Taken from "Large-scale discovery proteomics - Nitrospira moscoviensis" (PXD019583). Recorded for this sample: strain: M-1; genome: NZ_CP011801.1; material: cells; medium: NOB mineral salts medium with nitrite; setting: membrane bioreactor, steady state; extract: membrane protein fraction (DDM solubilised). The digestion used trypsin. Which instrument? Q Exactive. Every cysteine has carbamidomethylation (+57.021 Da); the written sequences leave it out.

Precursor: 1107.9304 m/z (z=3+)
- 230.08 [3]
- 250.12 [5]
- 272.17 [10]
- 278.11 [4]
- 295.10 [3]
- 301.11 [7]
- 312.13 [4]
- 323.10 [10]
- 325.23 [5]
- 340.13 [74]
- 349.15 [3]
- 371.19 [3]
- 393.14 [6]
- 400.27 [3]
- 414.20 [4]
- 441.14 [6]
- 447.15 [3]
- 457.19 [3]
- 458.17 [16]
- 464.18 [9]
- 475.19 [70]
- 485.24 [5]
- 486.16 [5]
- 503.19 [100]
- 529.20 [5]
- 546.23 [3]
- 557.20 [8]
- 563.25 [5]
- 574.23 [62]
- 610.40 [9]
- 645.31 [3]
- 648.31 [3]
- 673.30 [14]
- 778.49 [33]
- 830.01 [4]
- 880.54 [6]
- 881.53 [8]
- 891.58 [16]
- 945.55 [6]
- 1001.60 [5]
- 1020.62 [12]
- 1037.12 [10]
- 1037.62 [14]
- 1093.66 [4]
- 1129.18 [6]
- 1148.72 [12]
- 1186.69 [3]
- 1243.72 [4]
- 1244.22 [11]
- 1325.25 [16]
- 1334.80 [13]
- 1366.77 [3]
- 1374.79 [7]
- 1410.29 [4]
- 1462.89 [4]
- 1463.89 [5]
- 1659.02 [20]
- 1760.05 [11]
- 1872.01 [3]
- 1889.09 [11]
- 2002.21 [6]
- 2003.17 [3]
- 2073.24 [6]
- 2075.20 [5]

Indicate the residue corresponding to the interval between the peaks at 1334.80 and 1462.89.
That is a gap of 128.09, so it matches lysine (K) (residue mass 128.09).

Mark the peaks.
  272.17 y2
  400.27 y3
  610.40 y5
  778.49 y7
  891.58 y8
  1020.62 y9
  1148.72 y10
  1334.80 y11
  1462.89 y12
  1659.02 y14
  830.01 y14^2
  1760.05 y15
  880.54 y15^2
  1889.09 y16
  2002.21 y17
  1001.60 y17^2
  2073.24 y18
  1037.12 y18^2
  1093.66 y19^2
  1129.18 y20^2
  1186.69 y21^2
  1243.72 y22^2
  1325.25 y23^2
  1374.79 y24^2
  1410.29 y25^2
  340.13 b3
  503.19 b4
  574.23 b5
  673.30 b6
  323.10 b3-NH3
  486.16 b4-NH3
  557.20 b5-NH3
  312.13 a3
  475.19 a4
  546.23 a5
  230.08 int ND
  250.12 int NY-CO
  278.11 int NY
  301.11 int NDA
  325.23 int PVK
  349.15 int NYA
  371.19 int DAIA
  393.14 int YND
  414.20 int NDAI
  464.18 int YNDA
  1037.62 y18^2 isotope
  1244.22 y22^2 isotope
  1463.89 y12 isotope

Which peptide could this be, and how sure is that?
(-17.03)-QNNYAVYNDAIAIETPVKWKELPAPIKPR
Confidence: near certain
Lower-ranked matches: nothing close

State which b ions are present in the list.
b3, b4, b5 and b6.

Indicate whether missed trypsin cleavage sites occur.
Yes: after K18 and K20 (2 in all).